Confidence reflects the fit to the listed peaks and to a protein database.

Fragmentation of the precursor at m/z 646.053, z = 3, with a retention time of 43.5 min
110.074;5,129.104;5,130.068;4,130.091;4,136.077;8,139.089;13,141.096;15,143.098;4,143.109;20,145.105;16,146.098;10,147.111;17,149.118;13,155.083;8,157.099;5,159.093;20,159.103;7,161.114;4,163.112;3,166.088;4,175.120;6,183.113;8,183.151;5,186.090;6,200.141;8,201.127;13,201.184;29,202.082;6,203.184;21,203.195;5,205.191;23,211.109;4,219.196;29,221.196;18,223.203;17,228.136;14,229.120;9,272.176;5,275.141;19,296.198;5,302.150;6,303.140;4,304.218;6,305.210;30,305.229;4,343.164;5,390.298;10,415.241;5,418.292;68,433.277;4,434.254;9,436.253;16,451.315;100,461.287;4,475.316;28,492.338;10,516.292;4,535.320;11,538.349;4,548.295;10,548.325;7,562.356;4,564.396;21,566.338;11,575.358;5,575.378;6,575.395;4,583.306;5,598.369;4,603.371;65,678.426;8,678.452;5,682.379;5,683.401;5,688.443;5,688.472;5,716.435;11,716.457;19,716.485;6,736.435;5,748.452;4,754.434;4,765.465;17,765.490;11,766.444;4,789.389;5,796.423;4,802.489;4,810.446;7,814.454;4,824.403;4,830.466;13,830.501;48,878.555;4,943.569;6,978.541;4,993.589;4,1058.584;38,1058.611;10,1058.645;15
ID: (+304.21)-LGQLNIDISNIK(+304.21)
Posterior probability: 99%
Backbone bonds with an ion: 11 of 11 | Residues the ladder does not order: none
Fragment matches:
451.315 → y1
564.396 → y2
678.452 → y3
765.465 → y4
878.555 → y5
993.589 → y6
418.292 → b1
475.316 → b2
603.371 → b3
716.457 → b4
830.501 → b5
943.569 → b6
1058.611 → b7
748.452 → y4-NH3
390.298 → a1
575.378 → a3
305.210 → whole tag

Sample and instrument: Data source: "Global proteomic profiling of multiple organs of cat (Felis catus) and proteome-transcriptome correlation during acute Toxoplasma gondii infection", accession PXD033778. Taxon: Felis catus. Sample details: time: 7 days post-infection. Digested with trypsin. Recorded on TripleTOF 5600.